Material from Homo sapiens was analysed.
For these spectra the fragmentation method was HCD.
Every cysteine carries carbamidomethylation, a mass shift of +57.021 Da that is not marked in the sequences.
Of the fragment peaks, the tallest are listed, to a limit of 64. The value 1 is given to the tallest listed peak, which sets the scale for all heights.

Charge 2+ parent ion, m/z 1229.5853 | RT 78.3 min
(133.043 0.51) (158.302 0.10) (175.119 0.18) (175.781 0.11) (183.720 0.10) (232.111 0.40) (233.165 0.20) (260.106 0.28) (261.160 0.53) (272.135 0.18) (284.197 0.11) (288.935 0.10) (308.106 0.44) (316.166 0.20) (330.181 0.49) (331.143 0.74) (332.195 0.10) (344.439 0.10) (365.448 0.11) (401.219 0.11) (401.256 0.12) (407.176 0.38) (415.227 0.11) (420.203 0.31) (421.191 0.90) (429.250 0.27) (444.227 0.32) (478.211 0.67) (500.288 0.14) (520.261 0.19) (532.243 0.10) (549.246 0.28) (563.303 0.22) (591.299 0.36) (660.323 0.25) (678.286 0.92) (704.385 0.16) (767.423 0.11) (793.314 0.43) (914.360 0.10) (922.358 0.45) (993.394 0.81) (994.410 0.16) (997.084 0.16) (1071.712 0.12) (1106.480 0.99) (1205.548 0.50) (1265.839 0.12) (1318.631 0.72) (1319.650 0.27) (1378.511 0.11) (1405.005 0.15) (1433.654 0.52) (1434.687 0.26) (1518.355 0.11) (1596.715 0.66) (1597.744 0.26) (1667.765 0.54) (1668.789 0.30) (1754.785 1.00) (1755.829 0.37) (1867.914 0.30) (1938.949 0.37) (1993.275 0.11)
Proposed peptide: IFCVALSAYDLVLAEDEEMNR [0.99]
Elemental formula: C107H168N26O36S2
Calculated monoisotopic mass: 2457.1556 Da
Explained intensity: 72%
Bond coverage: 18 of 20
From protein: Guanine nucleotide-binding protein G(i) subunit alpha-2 (GNAI2, P04899)
Residues: 223-243
Organism: Homo sapiens
Marked peaks: y1 (175.119) | y3 (420.203) | y4 (549.246) | y5 (678.286) | y6 (793.314) | y7 (922.358) | y8 (993.394) | y9 (1106.480) | y10 (1205.548) | y11 (1318.631) | y12 (1433.654) | y13 (1596.715) | y14 (1667.765) | y15 (1754.785) | b2 (261.160) | b3 (421.191) | b4 (520.261) | b5 (591.299) | b6 (704.385) | y2-NH3 (272.135) | a2 (233.165) | a5 (563.303) | int. CV-CO (232.111) | int. CV (260.106) | int. VAL (284.197) | int. FC (308.106) | int. CVA (331.143) | int. FCV (407.176) | int. CVAL (444.227) | int. FCVA (478.211) | imm C(cam) (133.043)